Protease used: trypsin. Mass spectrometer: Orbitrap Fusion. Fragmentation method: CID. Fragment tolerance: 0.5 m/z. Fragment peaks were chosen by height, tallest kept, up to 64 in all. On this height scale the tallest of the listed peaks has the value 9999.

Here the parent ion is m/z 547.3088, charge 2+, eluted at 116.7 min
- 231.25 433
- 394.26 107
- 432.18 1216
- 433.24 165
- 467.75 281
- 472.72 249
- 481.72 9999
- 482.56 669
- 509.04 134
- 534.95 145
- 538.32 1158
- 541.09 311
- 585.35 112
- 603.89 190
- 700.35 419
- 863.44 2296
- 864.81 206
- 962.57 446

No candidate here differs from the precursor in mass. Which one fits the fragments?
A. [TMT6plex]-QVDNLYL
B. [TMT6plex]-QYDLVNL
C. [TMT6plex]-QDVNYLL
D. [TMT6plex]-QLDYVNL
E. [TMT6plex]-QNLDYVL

[TMT6plex]-QNLDYVL (E).

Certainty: 0.99
Annotated peaks:
231.25 y2
394.26 y3
538.32 p-H2O++
585.35 b3
700.35 b4
863.44 b5
962.57 b6